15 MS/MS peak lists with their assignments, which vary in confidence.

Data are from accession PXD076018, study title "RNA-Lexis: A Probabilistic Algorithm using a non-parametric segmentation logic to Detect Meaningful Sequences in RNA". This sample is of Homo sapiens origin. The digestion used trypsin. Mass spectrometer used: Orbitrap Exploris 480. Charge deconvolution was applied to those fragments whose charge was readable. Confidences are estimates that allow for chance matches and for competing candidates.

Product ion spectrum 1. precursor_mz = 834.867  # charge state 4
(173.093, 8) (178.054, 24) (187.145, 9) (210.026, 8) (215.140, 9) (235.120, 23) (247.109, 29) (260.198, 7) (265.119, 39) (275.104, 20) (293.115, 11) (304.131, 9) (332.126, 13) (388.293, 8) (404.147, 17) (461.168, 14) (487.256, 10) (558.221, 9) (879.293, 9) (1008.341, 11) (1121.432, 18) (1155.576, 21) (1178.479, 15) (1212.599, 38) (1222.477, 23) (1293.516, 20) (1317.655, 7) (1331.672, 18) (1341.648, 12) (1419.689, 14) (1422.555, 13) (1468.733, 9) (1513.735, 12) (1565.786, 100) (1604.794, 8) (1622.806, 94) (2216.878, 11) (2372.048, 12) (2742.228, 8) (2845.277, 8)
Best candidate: unknown

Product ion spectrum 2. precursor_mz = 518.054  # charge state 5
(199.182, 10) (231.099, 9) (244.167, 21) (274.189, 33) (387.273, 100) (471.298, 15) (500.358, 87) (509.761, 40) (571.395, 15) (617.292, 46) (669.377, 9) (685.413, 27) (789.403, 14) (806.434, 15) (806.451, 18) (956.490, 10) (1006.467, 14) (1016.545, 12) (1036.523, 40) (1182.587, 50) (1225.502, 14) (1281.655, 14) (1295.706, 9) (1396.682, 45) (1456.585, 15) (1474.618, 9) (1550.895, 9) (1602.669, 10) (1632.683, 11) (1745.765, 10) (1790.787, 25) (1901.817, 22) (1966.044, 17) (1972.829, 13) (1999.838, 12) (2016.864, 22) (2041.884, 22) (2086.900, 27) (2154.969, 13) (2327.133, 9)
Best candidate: (cam)-QNC(cam)DQFEKLGEYGFQNALIVR
Estimated probability: 0.30
Other contenders: n/a
Fragment ions: 274.189 y2 +VR; 387.273 y3 +I; 500.358 y4 +L; 571.395 y5 +A; 1901.817 b15; 2086.900 b17 +NA

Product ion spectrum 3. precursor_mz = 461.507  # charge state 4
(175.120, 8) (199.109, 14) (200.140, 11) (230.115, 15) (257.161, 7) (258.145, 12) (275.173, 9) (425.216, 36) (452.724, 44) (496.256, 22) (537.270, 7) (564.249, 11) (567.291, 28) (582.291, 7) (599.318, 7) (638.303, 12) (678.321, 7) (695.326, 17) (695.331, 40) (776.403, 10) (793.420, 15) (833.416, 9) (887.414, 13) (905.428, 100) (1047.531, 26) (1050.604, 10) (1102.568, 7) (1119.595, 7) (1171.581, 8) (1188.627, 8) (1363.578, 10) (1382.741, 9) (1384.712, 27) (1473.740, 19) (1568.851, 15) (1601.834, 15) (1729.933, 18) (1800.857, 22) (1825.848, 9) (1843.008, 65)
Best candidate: unassigned

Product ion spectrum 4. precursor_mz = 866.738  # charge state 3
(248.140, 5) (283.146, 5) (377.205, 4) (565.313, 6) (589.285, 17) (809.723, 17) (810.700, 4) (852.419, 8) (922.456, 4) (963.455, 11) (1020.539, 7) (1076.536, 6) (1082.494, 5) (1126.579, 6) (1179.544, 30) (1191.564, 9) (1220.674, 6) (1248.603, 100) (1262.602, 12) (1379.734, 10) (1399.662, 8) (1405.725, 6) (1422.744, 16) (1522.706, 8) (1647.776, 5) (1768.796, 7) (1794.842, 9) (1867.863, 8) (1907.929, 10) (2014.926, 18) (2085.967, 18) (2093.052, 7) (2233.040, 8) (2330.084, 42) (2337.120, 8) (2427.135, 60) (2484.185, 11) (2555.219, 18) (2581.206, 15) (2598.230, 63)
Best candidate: AFDEK(succ)LFTFHADIC(cam)TLPDTEK
Estimated probability: 0.85
Other contenders: n/a
Fragment ions: 377.205 y3 +TEK; 589.285 y5 +PD; 963.455 y8 +C(cam)TL; 1076.536 y9 +I; 1191.564 y10 +D; 1262.602 y11 +A; 1399.662 y12 +H; 1647.776 y14 +TF; 1794.842 y15 +F; 1907.929 y16 +L; 1522.706 b12; 2598.230 precursor

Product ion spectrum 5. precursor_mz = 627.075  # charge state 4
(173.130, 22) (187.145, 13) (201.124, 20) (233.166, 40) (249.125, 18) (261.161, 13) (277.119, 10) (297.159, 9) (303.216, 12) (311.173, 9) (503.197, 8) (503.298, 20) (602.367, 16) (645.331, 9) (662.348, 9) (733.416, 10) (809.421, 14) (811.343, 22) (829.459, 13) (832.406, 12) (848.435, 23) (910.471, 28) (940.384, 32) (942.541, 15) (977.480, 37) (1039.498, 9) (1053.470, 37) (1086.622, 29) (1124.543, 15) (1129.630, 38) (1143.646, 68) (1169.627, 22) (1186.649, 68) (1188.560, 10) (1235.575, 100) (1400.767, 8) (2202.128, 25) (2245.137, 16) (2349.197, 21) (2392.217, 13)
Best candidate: LFTFHADIC(cam)TLPDTEK(succ)QIKK
Estimated probability: 0.25
Other contenders: LFTFHADIC(cam)TLPDTEKQIK(succ)K, 0.15
The fragments leave the site open.
Fragment ions for the leading candidate: 1186.649 y9; 1400.767 y11 +TL; 2245.137 y18; 2392.217 y19 +F; 261.161 b2 +LF; 832.406 b7; 1169.627 y9-NH3; 1188.560 b10-H2O; 233.166 a2

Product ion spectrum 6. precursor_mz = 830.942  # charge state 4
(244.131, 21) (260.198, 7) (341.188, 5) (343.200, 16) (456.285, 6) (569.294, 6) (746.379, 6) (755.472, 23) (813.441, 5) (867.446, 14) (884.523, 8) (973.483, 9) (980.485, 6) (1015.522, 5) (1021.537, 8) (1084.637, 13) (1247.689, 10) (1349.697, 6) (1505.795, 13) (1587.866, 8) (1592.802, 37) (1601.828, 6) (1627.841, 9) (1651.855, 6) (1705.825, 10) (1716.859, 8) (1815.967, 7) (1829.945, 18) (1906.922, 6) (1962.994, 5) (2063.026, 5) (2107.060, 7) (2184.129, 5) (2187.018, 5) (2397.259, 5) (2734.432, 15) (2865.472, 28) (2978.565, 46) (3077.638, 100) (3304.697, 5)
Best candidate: (cam)-SVVLMSHLGRPDGVPMPDKYSLEPVAVELK
Estimated probability: 0.55
Other contenders: n/a
Fragment ions: 260.198 y2 +LK; 755.472 y7; 884.523 y8 +E; 1084.637 y10 +SL; 1247.689 y11 +Y; 1587.866 y14 +PDK; 1815.967 y16 +PM; 2184.129 y20; 2397.259 y22 +GR; 2734.432 y25 +SHL; 2865.472 y26 +M; 2978.565 y27 +L; 3077.638 y28 +V; 244.131 b2 +(cam)-SV; 343.200 b3 +V; 456.285 b4 +L; 1349.697 b12; 1505.795 b14 +GV; 867.446 b16++ +PM; 973.483 b18++ +PD; 746.379 b20+++ +KY; 1716.859 b16-NH3

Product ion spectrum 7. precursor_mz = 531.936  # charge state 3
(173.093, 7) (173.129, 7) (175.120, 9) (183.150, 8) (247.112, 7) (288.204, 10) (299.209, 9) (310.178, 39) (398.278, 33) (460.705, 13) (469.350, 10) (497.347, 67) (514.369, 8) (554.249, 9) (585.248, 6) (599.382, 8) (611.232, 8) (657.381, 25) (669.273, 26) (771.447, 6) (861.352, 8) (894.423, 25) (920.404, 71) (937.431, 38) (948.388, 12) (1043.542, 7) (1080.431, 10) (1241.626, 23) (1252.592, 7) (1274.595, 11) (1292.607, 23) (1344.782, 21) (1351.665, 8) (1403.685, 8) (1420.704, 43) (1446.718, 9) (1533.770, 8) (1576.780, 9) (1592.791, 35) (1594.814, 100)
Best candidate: KAVVVC(cam)PK(carb)DEDYK
Estimated probability: 0.90
Other contenders: n/a
Fragment ions: 310.178 y2 +YK; 554.249 y4 +ED; 669.273 y5 +D; 937.431 y7 +PK(carb); 299.209 b3 +KAV; 398.278 b4 +V; 497.347 b5 +V; 657.381 b6 +C(cam); 920.404 y7-NH3; 460.705 y7-NH3++; 1080.431 y8-NH3; 469.350 a5

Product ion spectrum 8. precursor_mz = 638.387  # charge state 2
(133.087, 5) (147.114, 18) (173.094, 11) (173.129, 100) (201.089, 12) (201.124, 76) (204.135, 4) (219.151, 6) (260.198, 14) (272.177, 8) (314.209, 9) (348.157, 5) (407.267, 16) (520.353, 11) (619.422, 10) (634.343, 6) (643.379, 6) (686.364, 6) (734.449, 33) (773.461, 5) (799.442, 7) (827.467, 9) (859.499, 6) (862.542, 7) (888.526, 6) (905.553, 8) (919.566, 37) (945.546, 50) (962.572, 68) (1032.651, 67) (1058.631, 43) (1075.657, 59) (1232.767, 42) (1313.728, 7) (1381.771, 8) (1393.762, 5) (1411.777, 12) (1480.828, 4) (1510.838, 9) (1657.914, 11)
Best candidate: SLLGK(carb)DVLFLK
Estimated probability: 0.90
Other contenders: n/a
Fragment ions: 147.114 y1 +K; 260.198 y2 +L; 407.267 y3 +F; 520.353 y4 +L; 619.422 y5 +V; 734.449 y6 +D; 905.553 y7 +K(carb); 962.572 y8 +G; 1075.657 y9 +L; 201.124 b2 +SL; 314.209 b3 +L; 888.526 y7-NH3; 945.546 y8-NH3; 1058.631 y9-NH3; 173.129 a2

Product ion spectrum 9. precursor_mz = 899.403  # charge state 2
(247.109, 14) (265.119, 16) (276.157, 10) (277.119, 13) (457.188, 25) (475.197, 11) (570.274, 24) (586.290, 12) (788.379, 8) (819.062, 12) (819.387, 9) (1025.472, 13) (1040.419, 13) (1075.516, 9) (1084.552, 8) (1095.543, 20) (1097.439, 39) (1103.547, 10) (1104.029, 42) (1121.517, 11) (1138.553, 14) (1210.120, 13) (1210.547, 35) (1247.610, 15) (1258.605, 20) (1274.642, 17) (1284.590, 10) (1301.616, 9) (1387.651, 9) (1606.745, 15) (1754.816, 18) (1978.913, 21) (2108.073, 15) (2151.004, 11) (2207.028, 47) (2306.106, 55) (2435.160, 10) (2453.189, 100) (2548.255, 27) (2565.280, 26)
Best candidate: unidentified

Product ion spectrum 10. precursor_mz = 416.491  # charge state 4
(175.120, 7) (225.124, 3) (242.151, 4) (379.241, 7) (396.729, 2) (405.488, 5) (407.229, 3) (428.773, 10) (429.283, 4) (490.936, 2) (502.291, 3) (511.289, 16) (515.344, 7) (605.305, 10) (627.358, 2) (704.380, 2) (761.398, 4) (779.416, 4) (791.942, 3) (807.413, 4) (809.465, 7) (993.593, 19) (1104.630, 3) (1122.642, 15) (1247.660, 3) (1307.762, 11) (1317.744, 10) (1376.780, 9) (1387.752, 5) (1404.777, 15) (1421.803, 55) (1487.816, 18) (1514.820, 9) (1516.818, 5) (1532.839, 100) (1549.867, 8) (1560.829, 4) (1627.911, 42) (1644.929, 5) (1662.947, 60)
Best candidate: LQNK(cam)EHVIEALRR
Estimated probability: 0.90
Other contenders: n/a
Fragment ions: 175.120 y1 +R; 515.344 y4 +ALR; 379.241 y6++ +IE; 428.773 y7++ +V; 993.593 y8 +H; 1122.642 y9 +E; 1307.762 y10 +K(cam); 1421.803 y11 +N; 1549.867 y12 +Q; 242.151 b2 +LQ; 807.413 b6; 627.358 y5-NH3; 1104.630 y9-H2O; 1404.777 y11-NH3; 1532.839 y12-NH3; 225.124 b2-NH3; 779.416 a6; 1662.947 precursor

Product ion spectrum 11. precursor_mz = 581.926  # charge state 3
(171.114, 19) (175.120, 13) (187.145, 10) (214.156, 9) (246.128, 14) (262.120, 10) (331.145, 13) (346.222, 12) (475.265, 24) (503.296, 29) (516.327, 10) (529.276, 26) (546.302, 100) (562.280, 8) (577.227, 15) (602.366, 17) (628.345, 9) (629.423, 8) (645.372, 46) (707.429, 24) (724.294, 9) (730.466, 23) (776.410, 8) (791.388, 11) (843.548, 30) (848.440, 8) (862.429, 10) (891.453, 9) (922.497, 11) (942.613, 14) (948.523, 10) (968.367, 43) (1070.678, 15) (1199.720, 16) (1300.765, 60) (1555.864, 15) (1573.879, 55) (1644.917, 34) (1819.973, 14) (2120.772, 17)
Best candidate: FNADEFEDMVAEK(carb)R
Estimated probability: 0.90
Other contenders: n/a
Fragment ions: 175.120 y1 +R; 346.222 y2 +K(carb); 475.265 y3 +E; 546.302 y4 +A; 645.372 y5 +V; 776.410 y6 +M; 262.120 b2 +FN; 577.227 b5 +ADE; 724.294 b6 +F; 968.367 b8 +ED; 529.276 y4-NH3; 628.345 y5-NH3

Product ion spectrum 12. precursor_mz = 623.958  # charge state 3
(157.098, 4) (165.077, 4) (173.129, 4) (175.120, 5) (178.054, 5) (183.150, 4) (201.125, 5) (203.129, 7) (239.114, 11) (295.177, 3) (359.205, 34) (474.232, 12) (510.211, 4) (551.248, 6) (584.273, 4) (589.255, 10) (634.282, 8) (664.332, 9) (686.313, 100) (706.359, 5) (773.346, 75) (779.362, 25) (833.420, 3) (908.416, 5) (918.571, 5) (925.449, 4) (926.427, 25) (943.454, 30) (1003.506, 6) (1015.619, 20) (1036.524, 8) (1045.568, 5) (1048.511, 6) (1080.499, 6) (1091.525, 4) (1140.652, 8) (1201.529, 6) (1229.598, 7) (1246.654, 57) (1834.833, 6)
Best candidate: SGKYDLDFK(carb)SPDDPSR
Estimated probability: 0.90
Other contenders: n/a
Fragment ions: 175.120 y1 +R; 359.205 y3 +PS; 474.232 y4 +D; 589.255 y5 +D; 686.313 y6 +P; 773.346 y7 +S; 1091.525 y9 +FK(carb); 551.248 b5; 664.332 b6 +L; 779.362 b7 +D; 926.427 b8 +F; 908.416 b8-H2O; 1080.499 b9-NH3; 584.273 b10-NH3++

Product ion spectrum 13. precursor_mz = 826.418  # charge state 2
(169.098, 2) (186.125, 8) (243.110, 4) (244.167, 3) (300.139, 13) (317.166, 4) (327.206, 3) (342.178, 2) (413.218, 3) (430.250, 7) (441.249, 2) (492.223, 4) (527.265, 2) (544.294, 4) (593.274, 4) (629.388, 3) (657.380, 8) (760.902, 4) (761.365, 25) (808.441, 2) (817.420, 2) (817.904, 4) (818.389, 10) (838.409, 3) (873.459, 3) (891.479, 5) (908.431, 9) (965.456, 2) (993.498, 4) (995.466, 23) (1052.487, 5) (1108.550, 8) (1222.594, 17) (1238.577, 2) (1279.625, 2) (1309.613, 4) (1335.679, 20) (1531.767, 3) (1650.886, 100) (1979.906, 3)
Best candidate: MK(cam)LNISFPATGC(cam)QK
Estimated probability: 0.70
Other contenders: n/a
Fragment ions: 492.223 y4; 593.274 y5 +T; 761.365 y7 +PA; 908.431 y8 +F; 995.466 y9 +S; 1108.550 y10 +I; 1222.594 y11 +N; 1335.679 y12 +L; 760.902 y13++ +K(cam); 317.166 b2 +MK(cam); 430.250 b3 +L; 544.294 b4 +N; 657.380 b5 +I; 891.479 b7 +SF; 300.139 b2-NH3; 527.265 b4-NH3; 817.420 precursor-H2O++; 817.904 precursor-NH3++; 169.098 internal PA

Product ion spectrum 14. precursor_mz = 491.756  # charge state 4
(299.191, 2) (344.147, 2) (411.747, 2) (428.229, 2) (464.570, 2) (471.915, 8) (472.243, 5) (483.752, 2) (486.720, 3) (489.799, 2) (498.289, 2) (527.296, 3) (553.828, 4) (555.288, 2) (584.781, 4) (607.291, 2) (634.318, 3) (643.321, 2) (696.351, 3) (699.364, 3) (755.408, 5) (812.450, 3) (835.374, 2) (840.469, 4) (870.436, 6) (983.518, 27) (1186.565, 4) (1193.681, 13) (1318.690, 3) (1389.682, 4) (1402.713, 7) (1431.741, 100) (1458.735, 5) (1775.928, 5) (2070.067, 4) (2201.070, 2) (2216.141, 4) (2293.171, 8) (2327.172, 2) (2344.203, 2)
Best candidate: unknown

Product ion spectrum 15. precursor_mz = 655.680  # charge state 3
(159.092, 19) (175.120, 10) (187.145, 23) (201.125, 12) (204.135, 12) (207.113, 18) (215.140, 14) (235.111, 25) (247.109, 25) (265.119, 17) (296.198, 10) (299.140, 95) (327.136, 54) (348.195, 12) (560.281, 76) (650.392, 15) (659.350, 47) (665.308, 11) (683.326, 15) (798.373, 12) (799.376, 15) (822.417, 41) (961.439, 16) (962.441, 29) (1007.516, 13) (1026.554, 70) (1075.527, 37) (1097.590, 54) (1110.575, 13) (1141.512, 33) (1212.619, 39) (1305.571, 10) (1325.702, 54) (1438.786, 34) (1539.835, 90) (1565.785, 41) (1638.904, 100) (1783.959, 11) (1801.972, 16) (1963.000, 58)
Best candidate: YYVTIIDAPGHRDFIK(cam)
Estimated probability: 0.70
Other contenders: n/a
Fragment ions: 204.135 y1 +K(cam); 1026.554 y8; 1097.590 y9 +A; 1212.619 y10 +D; 1325.702 y11 +I; 1438.786 y12 +I; 1539.835 y13 +T; 1638.904 y14 +V; 1801.972 y15 +Y; 327.136 b2 +YY; 1783.959 y15-H2O; 299.140 a2; 187.145 internal TI-CO; 201.125 internal VT; 215.140 internal TI